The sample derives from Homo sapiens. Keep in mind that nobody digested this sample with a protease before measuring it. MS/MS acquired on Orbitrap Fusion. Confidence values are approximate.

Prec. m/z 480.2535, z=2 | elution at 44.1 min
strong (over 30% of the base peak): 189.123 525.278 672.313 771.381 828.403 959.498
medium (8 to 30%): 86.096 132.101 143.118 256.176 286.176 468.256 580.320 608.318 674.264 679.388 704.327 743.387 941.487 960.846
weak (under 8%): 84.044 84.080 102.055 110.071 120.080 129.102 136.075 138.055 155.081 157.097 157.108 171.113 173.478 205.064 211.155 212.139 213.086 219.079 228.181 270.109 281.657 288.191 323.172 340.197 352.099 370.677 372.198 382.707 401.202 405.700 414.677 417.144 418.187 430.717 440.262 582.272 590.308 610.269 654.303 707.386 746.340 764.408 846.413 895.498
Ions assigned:
132.101	y1
189.123	y2
288.191	y3
704.327	y7
256.176	b2
468.256	b4
525.278	b5
672.313	b6
771.381	b7
828.403	b8
171.113	y2-H2O
608.318	b6-CH4SO
654.303	b6-H2O
707.386	b7-CH4SO
764.408	b8-CH4SO
405.700	b8-H2O²⁺
228.181	a2
440.262	a4
743.387	a7
959.498	prec
129.102	int VG-CO
157.097	int VG
205.064	int GM[+15.9949]
213.086	int PD
270.109	int PDG
417.144	int PDGM[+15.9949]
86.096	imm. L/I
Candidate: RVPDGM[+15.9949]VGL - 0.99
Chemical formula: C40H70N12O13S
Theoretical neutral mass: 958.4906 Da
Precursor error: +1.9 ppm
Protein: Far upstream element-binding protein 2 (KHSRP, Q92945)
Location: 150-158
Species: Homo sapiens
Stretches of unproven order: R1-V2, P3-D4